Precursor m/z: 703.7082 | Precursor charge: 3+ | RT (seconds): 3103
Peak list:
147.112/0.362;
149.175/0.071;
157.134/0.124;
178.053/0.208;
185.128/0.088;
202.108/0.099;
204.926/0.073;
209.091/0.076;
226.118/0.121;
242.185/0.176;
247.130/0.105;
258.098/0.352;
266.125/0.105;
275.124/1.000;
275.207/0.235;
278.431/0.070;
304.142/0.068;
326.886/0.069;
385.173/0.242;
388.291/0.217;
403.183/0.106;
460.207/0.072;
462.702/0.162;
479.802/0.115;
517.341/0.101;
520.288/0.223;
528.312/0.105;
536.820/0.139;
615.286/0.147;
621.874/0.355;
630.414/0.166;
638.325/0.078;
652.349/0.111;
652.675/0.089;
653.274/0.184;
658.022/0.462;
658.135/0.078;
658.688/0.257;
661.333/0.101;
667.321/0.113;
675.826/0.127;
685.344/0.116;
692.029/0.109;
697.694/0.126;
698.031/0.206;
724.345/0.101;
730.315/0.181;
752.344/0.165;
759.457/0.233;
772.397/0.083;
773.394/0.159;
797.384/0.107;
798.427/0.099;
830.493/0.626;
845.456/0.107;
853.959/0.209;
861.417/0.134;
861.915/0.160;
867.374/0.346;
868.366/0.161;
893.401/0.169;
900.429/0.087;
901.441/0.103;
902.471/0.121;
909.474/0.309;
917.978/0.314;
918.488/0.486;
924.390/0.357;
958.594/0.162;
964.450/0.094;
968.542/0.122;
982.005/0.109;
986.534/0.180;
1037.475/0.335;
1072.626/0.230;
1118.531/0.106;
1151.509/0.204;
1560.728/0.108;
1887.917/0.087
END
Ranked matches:
1) HHQSYVDGLNKAELELKK: confident, 99%
Modified residues: none
Monoisotopic mass: 2108.1015 Da
Intensity explained: 62%
Cleavages seen: 16 of 17
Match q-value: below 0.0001
Protein match: superoxide dismutase (BATR1942_08335, A0ABM5LXD3)
Residues: 108-125
Measured neutral mass: 2108.103 Da
Peak identities:
147.112	y1
275.207	y2
388.291	y3
517.341	y4
630.414	y5
759.457	y6
830.493	y7
958.594	y8
479.802	y8++
1072.626	y9
536.820	y9++
621.874	y11++
853.959	y15++
986.534	y17++
658.022	y17+++
275.124	b2
403.183	b3
653.274	b5
752.344	b6
867.374	b7
924.390	b8
462.702	b8++
1037.475	b9
1151.509	b10
675.826	b12++
861.417	b15++
982.005	b17++
528.312	y9-NH3++
845.456	y15-NH3++
909.474	y16-NH3++
385.173	b3-H2O
667.321	b12-NH3++
247.130	a2
724.345	a6
697.694	precursor-H2O+++
698.031	precursor-NH3+++
242.185	int LK
266.125	int HQ
861.915	b15++ iso1

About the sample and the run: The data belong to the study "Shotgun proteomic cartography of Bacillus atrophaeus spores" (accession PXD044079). Species: Bacillus atrophaeus ATCC 9372. Conditions of this sample: strain: ATCC 9372; material: spores; extract: SDS-PAGE single band, trypsin digest. The digesting enzyme was trypsin. The peptides were measured on Q Exactive HF.